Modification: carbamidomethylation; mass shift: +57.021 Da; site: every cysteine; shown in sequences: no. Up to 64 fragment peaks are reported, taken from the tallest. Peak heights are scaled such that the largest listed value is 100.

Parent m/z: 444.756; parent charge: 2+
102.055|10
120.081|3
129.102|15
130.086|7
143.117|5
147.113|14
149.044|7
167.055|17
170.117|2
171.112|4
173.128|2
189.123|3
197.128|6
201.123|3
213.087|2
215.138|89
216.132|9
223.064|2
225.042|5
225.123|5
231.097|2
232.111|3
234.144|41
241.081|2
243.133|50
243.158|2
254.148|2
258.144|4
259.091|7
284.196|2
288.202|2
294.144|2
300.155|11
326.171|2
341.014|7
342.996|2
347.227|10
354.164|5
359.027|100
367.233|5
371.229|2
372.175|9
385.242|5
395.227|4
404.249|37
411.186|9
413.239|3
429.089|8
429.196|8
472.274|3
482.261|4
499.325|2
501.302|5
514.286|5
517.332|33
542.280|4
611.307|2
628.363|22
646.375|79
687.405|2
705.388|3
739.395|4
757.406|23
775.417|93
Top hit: IEELGLSK [0.99]
Modified residues: none
Calculated mass: 887.4964 Da
Intensity explained: 73%
Bonds covered: 7 of 7
Observed mass: 887.497 Da
Residues whose order the peaks leave open: none
Fragment matches: 102.055: E immonium, 129.102: y1-H2O, 130.086: y1-NH3, 143.117: internal-LG-CO, 147.113: y1, 171.112: internal-LG, 173.128: internal-LS-CO, 201.123: internal-LS, 215.138: a2, 216.132: y2-H2O, 225.123: b2-H2O, 231.097: internal-EE-CO, 234.144: y2, 241.081: internal-EE-H2O, 243.133: b2, 258.144: internal-GLS, 259.091: internal-EE, 284.196: internal-LGL, 300.155: internal-ELG, 347.227: y3, 354.164: b3-H2O, 371.229: internal-LGLS, 372.175: b3, 404.249: y4, 413.239: internal-ELGL, 429.196: internal-EELG, 499.325: y5-H2O, 514.286: a5, 517.332: y5, 542.280: b5, 628.363: y6-H2O, 646.375: y6, 757.406: y7-H2O, 775.417: y7

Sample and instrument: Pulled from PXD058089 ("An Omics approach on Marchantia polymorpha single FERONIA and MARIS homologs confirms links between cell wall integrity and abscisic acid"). The biological source of the sample is Marchantia polymorpha. The digesting enzyme was trypsin. The fragmentation method was HCD, and the measurements were made on Q Exactive Plus.